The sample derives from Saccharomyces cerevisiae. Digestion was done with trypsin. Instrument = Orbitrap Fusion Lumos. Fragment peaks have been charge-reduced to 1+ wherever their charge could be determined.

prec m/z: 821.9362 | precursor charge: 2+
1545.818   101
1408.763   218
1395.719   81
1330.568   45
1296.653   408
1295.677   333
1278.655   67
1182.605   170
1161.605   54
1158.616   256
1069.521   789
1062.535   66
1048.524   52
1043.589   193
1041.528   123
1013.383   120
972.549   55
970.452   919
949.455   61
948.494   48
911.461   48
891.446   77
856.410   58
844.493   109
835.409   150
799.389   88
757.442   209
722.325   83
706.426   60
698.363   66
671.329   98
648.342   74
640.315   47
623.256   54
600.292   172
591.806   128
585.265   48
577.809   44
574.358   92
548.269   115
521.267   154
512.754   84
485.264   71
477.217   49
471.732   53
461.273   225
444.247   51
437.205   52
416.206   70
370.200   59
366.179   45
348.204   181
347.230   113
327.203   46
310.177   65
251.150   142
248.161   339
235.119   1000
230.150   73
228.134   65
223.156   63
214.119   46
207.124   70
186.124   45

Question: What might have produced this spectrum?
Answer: PHLHDAQGNVINVTK (99%)

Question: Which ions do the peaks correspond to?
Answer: internal NV-CO = 186.124 | a2 = 207.124 | internal NV = 214.119 | internal HL-CO = 223.156 | internal IN = 228.134 | y2-H2O = 230.150 | b2 = 235.119 | y2 = 248.161 | internal HL = 251.150 | internal NVI = 327.203 | y3 = 347.230 | b3 = 348.204 | internal LHD = 366.179 | y4-NH3 = 444.247 | y4 = 461.273 | b9-NH3++ = 477.217 | b4 = 485.264 | y5 = 574.358 | b11++ = 591.806 | b5 = 600.292 | b12-NH3++ = 640.315 | y12++ = 648.342 | b6 = 671.329 | b13++ = 698.363 | b7 = 799.389 | y8 = 844.493 | b8 = 856.410 | b9 = 970.452 | y9 = 972.549 | a10 = 1041.528 | y10 = 1043.589 | b10 = 1069.521 | y11 = 1158.616 | b11 = 1182.605 | y12 = 1295.677 | b12 = 1296.653 | b13 = 1395.719 | y13 = 1408.763 | y14 = 1545.818

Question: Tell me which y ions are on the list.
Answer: y2, y3, y4, y5, y8, y9, y10, y11, y12, y13 and y14.

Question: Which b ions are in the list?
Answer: b2, b3, b4, b5, b6, b7, b8, b9, b10, b11, b12 and b13.